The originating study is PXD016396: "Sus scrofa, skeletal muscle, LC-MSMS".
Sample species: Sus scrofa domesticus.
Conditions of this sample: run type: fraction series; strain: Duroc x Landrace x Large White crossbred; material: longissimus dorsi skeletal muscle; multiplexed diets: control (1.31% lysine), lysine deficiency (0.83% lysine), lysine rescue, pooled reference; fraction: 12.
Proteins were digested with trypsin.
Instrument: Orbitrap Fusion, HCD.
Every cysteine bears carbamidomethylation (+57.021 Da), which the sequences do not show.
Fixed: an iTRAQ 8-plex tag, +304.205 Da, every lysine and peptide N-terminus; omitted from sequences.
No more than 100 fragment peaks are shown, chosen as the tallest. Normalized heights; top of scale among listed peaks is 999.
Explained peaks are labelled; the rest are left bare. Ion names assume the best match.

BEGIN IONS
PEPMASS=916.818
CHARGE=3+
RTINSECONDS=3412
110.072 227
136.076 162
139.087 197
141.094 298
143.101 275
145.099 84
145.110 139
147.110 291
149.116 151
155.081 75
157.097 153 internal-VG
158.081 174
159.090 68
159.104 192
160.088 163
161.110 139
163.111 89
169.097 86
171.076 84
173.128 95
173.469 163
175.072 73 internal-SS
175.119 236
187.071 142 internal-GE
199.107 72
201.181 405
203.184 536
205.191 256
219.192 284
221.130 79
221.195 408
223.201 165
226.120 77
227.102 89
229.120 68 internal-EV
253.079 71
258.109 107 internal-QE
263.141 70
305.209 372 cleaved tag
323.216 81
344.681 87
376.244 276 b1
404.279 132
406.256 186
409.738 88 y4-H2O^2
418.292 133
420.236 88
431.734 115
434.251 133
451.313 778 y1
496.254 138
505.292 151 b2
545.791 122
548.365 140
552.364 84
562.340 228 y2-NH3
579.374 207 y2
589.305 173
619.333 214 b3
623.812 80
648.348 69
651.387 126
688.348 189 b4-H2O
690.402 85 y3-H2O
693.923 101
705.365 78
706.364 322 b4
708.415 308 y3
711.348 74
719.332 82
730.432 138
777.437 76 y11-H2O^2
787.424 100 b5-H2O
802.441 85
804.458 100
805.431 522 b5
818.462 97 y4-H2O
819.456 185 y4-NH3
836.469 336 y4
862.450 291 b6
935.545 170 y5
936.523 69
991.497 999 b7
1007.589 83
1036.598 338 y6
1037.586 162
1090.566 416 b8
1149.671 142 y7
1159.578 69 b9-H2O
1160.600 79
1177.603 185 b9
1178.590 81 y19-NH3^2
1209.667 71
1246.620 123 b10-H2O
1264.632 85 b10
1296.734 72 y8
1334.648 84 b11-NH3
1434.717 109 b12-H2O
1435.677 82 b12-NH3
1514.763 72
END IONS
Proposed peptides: {"AENSVGEVSSSTFLTVQEQK": "99%"}
Elemental formula: C104[13C]14H194N30[15N]2O42; Calculated monoisotopic mass: 2747.4439 Da; Intensity explained: 48%; Bonds covered: 18 of 19; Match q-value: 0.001; Neutral mass: 2747.432 Da